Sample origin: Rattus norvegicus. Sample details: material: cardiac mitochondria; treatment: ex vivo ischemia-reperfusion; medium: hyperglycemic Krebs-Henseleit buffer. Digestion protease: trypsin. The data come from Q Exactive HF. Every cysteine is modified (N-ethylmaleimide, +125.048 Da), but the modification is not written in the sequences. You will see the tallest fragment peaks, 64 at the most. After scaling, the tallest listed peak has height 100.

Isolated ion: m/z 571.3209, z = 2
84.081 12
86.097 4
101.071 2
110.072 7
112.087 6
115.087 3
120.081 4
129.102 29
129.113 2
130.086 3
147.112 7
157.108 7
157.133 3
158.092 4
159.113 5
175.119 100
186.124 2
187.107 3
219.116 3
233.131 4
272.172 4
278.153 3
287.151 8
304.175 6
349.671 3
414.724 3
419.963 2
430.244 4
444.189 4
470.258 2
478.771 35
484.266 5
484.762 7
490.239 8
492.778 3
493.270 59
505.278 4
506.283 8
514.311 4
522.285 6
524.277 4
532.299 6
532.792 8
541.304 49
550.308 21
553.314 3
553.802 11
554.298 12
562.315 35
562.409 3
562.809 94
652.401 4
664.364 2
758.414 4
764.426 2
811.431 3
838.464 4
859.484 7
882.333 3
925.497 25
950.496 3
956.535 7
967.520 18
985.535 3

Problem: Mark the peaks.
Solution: imm(L/I) 86.097, imm(H) 110.072, imm(R-NH3) 112.087, imm(F) 120.081, imm(R) 129.113, y(1)-H2O 157.108, y(1)-NH3 158.092, y(1) 175.119, b(2)-NH3 287.151, b(2) 304.175, b(6)++ 349.671, b(8)++ 484.266, b(4) 490.239, p-H2O++ 562.315, p-NH3++ 562.809, y(5) 652.401, y(6)-NH3 764.426, b(7) 811.431, y(7) 838.464, b(8)-NH3 950.496, b(8) 967.520

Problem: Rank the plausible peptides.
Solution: FRGEHALRR
Match confidence: 0.90

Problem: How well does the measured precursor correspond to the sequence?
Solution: Computed m/z 571.3205, giving +0.7 ppm error.

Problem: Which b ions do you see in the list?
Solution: b2, b4, b6, b7 and b8.

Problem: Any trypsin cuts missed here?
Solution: After R2 and R8; 2 in total.